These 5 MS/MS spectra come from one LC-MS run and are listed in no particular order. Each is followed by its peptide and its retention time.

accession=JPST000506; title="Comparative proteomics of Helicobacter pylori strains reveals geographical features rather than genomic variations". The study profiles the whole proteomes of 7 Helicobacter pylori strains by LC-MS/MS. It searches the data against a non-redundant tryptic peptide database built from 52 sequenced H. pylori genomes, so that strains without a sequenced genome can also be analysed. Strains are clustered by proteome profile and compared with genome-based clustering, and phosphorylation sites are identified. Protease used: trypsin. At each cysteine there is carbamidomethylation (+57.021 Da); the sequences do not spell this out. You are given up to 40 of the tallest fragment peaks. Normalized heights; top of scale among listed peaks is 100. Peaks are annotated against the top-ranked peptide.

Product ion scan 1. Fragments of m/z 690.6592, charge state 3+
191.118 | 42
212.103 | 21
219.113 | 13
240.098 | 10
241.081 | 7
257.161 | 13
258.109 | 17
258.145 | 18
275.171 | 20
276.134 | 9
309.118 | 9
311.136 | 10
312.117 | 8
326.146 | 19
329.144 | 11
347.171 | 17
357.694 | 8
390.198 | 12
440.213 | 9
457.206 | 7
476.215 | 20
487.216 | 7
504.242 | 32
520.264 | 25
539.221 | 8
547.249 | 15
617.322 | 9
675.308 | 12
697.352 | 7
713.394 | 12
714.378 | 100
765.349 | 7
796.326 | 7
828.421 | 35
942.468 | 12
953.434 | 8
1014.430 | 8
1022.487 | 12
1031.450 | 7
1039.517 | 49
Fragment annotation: 275.17 -> y2 +QK, 390.20 -> y3 +N(+0.98), 504.24 -> y4 +N, 617.32 -> y5 +I, 714.38 -> y6 +P, 357.69 -> y6²⁺, 828.42 -> y7 +N, 942.47 -> y8 +N, 1039.52 -> y9 +P, 520.26 -> y9²⁺, 219.11 -> b2 +AF, 347.17 -> b3 +Q, 476.22 -> b4 +E, 547.25 -> b5 +A, 675.31 -> b6 +Q, 1031.45 -> b9 +QNN, 257.16 -> y2-H2O, 258.15 -> y2-NH3, 487.22 -> y4-NH3, 697.35 -> y6-NH3, 1022.49 -> y9-NH3, 1014.43 -> b9-NH3, 191.12 -> a2, 212.10 -> int. NP, 240.10 -> int. QE-H2O, 258.11 -> int. QE, 276.13 -> int. FQ, 311.14 -> int. QEA-H2O, 326.15 -> int. NNP, 329.14 -> int. QEA, 440.21 -> int. PINN(+0.98), 457.21 -> int. QEAQ
Proposed sequence: AFQEAQQNNPNNPINN(+0.98)QK
Estimated confidence: confident, 98%
Recorded at 35.4 min

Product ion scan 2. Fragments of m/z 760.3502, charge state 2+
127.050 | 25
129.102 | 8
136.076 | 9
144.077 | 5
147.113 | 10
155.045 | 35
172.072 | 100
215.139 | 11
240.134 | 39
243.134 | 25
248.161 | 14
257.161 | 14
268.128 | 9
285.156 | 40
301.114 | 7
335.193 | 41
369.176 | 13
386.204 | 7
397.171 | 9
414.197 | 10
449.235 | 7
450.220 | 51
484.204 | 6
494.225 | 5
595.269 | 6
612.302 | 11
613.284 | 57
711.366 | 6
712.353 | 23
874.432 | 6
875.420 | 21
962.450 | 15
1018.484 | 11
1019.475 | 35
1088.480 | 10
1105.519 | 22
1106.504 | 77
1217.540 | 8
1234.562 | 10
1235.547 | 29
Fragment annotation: 147.11 -> y1 +K, 248.16 -> y2 +T, 335.19 -> y3 +S, 450.22 -> y4 +N(+0.98), 613.28 -> y5 +Y, 712.35 -> y6 +V, 875.42 -> y7 +Y, 962.45 -> y8 +S, 1019.48 -> y9 +G, 1106.50 -> y10 +S, 1235.55 -> y11 +E, 172.07 -> b2 +GN, 285.16 -> b3 +L, 414.20 -> b4 +E, 129.10 -> y1-H2O, 595.27 -> y5-H2O, 1217.54 -> y11-H2O, 155.05 -> b2-NH3, 268.13 -> b3-NH3, 397.17 -> b4-NH3, 484.20 -> b5-NH3, 144.08 -> a2, 257.16 -> a3, 386.20 -> a4, 215.14 -> int. LE-CO, 243.13 -> int. LE, 136.08 -> imm(Y)
Proposed sequence: GNLESGSYVYN(+0.98)STK
Estimated confidence: confident, 99%
Recorded at 53.2 min

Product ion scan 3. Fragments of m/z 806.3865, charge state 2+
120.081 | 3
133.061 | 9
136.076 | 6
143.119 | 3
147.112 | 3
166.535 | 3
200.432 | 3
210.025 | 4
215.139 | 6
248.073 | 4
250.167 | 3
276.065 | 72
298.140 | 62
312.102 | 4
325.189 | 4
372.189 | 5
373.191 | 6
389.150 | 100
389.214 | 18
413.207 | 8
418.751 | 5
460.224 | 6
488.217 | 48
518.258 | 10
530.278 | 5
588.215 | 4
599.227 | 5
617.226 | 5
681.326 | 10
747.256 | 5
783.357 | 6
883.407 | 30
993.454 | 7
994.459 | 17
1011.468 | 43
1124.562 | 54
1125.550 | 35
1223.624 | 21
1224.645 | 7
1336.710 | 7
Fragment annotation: 147.11 -> y1 +K, 389.21 -> y3 +NQ, 518.26 -> y4 +E, 681.33 -> y5 +Y, 883.41 -> y7 +TT, 1011.47 -> y8 +Q, 1124.56 -> y9 +I, 1223.62 -> y10 +V, 1336.71 -> y11 +L, 276.07 -> b2 +DC, 389.15 -> b3 +L, 488.22 -> b4 +V, 372.19 -> y3-NH3, 993.45 -> y8-H2O, 994.46 -> y8-NH3, 248.07 -> a2, 460.22 -> a4, 373.19 -> int. CLV, 136.08 -> imm(Y)
Proposed sequence: DCLVIQTTYENQK
Estimated confidence: confident, 99%
Recorded at 102.7 min

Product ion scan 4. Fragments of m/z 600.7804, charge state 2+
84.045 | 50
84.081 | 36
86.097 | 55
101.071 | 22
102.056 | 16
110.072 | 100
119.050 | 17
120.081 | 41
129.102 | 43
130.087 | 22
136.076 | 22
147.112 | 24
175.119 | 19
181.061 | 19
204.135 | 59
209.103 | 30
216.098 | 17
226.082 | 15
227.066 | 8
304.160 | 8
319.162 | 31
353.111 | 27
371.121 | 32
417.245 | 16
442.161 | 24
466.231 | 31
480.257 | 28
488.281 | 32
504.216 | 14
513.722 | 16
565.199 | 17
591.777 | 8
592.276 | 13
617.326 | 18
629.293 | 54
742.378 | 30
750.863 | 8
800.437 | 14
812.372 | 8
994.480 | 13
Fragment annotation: 147.11 -> y1 +K, 204.14 -> y2 +G, 319.16 -> y3 +N(+0.98), 466.23 -> y4 +F, 629.29 -> y5 +Y, 742.38 -> y6 +I, 129.10 -> y1-H2O, 130.09 -> y1-NH3, 226.08 -> b2-H2O, 227.07 -> b2-NH3, 371.12 -> b4-NH3, 442.16 -> b5-NH3, 101.07 -> a1, 216.10 -> a2, 591.78 -> precursor-H2O²⁺, 84.05 -> imm(Q-NH3), 84.08 -> imm(K-NH3), 86.10 -> imm(L/I), 120.08 -> imm(F), 136.08 -> imm(Y)
Proposed sequence: QDSGAIYFN(+0.98)GK
Estimated confidence: confident, 99%
Recorded at 66.7 min

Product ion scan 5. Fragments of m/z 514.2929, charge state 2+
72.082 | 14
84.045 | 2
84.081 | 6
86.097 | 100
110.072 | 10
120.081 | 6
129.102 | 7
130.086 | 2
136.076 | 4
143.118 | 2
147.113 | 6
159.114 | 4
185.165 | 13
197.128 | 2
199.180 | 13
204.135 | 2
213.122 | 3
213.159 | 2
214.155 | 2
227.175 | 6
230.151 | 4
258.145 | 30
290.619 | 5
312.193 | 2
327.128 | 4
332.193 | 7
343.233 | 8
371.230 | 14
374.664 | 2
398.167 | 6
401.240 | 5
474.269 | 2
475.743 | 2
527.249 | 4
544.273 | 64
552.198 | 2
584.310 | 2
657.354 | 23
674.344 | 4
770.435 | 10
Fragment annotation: 147.11 -> y1 +K, 332.19 -> y3 +NA, 544.27 -> y5 +PD, 657.35 -> y6 +I, 770.44 -> y7 +I, 258.15 -> b3 +SGI, 371.23 -> b4 +I, 129.10 -> y1-H2O, 130.09 -> y1-NH3, 527.25 -> y5-NH3, 230.15 -> a3, 343.23 -> a4, 199.18 -> int. II-CO, 227.18 -> int. II, 327.13 -> int. PDN, 398.17 -> int. PDNA, 84.08 -> imm(K-NH3), 86.10 -> imm(L/I)
Proposed sequence: SGIIIPDNAK
Estimated confidence: confident, 99%
Recorded at 55.5 min